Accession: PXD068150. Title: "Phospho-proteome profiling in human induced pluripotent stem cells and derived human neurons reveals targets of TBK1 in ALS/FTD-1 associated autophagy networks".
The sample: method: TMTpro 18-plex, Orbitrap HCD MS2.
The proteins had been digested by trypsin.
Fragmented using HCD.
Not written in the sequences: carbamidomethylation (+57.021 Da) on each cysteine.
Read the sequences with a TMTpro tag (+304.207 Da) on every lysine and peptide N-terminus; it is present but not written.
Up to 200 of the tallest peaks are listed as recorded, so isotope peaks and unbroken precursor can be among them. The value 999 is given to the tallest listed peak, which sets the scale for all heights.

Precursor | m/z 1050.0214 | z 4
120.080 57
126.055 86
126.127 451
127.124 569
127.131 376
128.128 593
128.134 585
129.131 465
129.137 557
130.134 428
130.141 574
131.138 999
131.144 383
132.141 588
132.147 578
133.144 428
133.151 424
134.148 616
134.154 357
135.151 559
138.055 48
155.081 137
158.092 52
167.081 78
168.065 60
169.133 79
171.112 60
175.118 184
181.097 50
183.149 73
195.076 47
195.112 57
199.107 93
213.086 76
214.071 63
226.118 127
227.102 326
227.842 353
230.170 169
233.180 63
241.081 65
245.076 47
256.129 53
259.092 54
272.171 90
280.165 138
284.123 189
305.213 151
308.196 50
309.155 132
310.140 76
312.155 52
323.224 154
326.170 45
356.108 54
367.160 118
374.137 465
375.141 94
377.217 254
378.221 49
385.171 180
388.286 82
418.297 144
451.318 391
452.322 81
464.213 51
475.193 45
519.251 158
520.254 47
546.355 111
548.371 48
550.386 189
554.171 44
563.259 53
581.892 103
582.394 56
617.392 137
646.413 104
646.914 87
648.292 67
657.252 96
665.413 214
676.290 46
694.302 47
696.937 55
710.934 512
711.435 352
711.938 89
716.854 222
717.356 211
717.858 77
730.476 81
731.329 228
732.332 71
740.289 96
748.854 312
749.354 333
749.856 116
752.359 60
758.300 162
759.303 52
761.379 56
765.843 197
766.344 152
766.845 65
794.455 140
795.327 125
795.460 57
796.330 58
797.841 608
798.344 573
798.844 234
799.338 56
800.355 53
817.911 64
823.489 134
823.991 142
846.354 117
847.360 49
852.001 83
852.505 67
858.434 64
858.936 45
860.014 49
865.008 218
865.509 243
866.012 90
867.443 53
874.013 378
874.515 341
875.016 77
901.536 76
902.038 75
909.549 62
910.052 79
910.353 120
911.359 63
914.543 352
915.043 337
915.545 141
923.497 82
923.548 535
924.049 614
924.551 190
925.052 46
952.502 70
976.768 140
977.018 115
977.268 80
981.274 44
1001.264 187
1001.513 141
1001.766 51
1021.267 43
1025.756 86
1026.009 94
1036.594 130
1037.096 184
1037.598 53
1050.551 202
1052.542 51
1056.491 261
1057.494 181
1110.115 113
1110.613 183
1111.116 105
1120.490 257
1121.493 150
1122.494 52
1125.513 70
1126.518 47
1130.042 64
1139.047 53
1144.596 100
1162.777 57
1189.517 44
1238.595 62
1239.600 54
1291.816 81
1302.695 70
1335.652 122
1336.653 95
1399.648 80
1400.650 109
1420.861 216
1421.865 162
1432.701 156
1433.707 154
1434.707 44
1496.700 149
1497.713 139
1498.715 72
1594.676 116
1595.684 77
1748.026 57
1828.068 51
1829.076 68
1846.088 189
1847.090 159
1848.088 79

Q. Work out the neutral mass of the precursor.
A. A neutral mass of 4196.056 Da follows from (m/z − 1.00728) × 4.

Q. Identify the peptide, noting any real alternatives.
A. LQALKEEPQTVPEM[+15.9949]PGETPPLS[+79.9663]PIDM[+15.9949]ESQER (very high)

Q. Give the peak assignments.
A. y1 at 175.118 | y4 at 519.251 | y5 at 648.292 | y6 at 795.327 | y7 at 910.353 | y9 at 1120.490 | y13 at 1594.676 | y13²⁺ at 797.841 | b1 at 418.297 | b2 at 546.355 | b3 at 617.392 | b4 at 730.476 | b5 at 1162.777 | b5²⁺ at 581.892 | b6 at 1291.816 | b6²⁺ at 646.413 | b7 at 1420.861 | b7²⁺ at 710.934 | b9²⁺ at 823.489 | b10²⁺ at 874.013 | b11 at 1846.088 | b11²⁺ at 923.548 | b13²⁺ at 1036.594 | b14²⁺ at 1110.115 | y1-NH3 at 158.092 | y6-CH4SO at 731.329 | y7-CH4SO at 846.354 | y9-CH4SO at 1056.491 | y10-H3PO4 at 1189.517 | y12-H3PO4 at 1399.648 | y13-H3PO4 at 1496.700 | y13-H3PO4²⁺ at 748.854 | y13-CH4SO²⁺ at 765.843 | b10-H2O²⁺ at 865.008 | b11-H2O at 1828.068 | b11-NH3 at 1829.076 | b11-H2O²⁺ at 914.543 | int. PGE at 284.123 | int. PPL at 308.196 | int. VPE at 326.170 | int. PEM[+15.9949] at 374.137 | int. PGET at 385.171 | int. PPLS[+79.9663] at 475.193 | int. PEM[+15.9949]PGE at 657.252 | whole tag at 305.213 | reporter ion at 126.127 | reporter ion at 127.124 | reporter ion at 127.131 | reporter ion at 128.128 | reporter ion at 128.134 | reporter ion at 129.131 | reporter ion at 129.137 | reporter ion at 130.134 | reporter ion at 130.141 | reporter ion at 131.138 | reporter ion at 131.144 | reporter ion at 132.141 | reporter ion at 132.147 | reporter ion at 133.144 | reporter ion at 133.151 | reporter ion at 134.148 | reporter ion at 134.154 | reporter ion at 135.151 | int. PEM[+15.9949]+i at 375.141 | y4+i at 520.254 | b5²⁺+i at 582.394 | b6²⁺+i at 646.914 | b7²⁺+i at 711.435 | b7²⁺+2i at 711.938 | y6-CH4SO+i at 732.332 | y13-H3PO4²⁺+i at 749.354 | y13-H3PO4²⁺+2i at 749.856 | y13-CH4SO²⁺+i at 766.344 | y13-CH4SO²⁺+2i at 766.845 | y6+i at 796.330 | y13²⁺+i at 798.344 | y13²⁺+2i at 798.844 | b9²⁺+i at 823.991 | y7-CH4SO+i at 847.360 | b10-H2O²⁺+i at 865.509 | b10-H2O²⁺+2i at 866.012 | b10²⁺+i at 874.515 | b10²⁺+2i at 875.016 | y7+i at 911.359 | b11-H2O²⁺+i at 915.043 | b11-H2O²⁺+2i at 915.545 | b11²⁺+i at 924.049 | b11²⁺+2i at 924.551 | b11²⁺+3i at 925.052 | b13²⁺+i at 1037.096 | b13²⁺+2i at 1037.598 | y9-CH4SO+i at 1057.494 | b14²⁺+i at 1110.613 | b14²⁺+2i at 1111.116 | y9+i at 1121.493 | y9+2i at 1122.494 | y12-H3PO4+i at 1400.650 | b7+i at 1421.865 | y13-H3PO4+i at 1497.713 | y13-H3PO4+2i at 1498.715 | y13+i at 1595.684 | b11+i at 1847.090 | b11+2i at 1848.088

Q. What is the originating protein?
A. Transcription factor Jun (JUN, P05412), residues 222 to 252.

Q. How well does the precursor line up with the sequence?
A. Compared with the calculated m/z (1050.0212), the error amounts to +0.2 ppm.